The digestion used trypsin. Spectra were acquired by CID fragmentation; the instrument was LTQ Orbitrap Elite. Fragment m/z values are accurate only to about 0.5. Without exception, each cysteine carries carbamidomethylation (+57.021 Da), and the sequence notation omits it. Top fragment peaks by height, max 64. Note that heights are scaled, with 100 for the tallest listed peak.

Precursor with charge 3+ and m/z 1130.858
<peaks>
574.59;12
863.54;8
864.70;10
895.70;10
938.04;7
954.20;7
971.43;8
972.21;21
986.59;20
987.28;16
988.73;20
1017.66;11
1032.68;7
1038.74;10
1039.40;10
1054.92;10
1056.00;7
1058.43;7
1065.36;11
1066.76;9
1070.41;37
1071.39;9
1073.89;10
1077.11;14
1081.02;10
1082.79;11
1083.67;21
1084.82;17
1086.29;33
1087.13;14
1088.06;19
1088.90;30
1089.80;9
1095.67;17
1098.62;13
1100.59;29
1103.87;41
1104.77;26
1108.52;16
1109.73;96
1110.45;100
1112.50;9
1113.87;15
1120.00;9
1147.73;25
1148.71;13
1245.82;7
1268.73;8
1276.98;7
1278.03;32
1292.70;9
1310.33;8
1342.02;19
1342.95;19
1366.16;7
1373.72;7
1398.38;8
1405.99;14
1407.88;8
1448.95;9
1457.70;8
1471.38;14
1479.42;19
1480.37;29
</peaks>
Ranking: none found
Measured neutral mass: 3389.552 Da